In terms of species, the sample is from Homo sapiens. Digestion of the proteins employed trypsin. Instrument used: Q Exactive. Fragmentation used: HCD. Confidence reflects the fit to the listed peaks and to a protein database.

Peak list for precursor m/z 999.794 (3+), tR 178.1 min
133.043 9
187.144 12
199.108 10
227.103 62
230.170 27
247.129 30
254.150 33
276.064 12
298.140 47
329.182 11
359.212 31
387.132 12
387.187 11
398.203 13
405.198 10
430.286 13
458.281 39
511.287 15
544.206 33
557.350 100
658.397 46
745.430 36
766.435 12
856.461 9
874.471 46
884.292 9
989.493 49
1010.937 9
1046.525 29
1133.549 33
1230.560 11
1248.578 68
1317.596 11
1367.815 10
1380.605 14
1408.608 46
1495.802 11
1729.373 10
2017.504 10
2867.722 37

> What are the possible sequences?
{"(+229.16)-EVVTSEDGSDC(+57.02)PEAMDLGTLSGIGTLD": "confident"}

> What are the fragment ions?
* 133.043 = immonium C(cam)
* 199.108 = internal-PE-CO
* 227.103 = internal-PE
* 230.170 = whole tag
* 247.129 = y2+
* 276.064 = internal-DC(+57.02)
* 298.140 = internal-PEA
* 329.182 = internal-GIGT
* 359.212 = b1+
* 387.132 = internal-C(+57.02)PE
* 387.187 = y4-H2O+
* 405.198 = y4+
* 430.286 = a2+
* 458.281 = b2+
* 544.206 = internal-PEAMD
* 557.350 = b3+
* 658.397 = b4+
* 745.430 = b5+
* 856.461 = b6-H2O+
* 874.471 = b6+
* 989.493 = b7+
* 1046.525 = b8+
* 1133.549 = b9+
* 1230.560 = b10-H2O+
* 1248.578 = b10+
* 1380.605 = a11+
* 1408.608 = b11+

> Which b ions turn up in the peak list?
b1, b2, b3, b4, b5, b6, b7, b8, b9, b10 and b11.

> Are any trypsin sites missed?
The peptide contains none.

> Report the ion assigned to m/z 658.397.
The peak at m/z 658.397 is b4+: the first 4 residues (EVVT), charge 1+.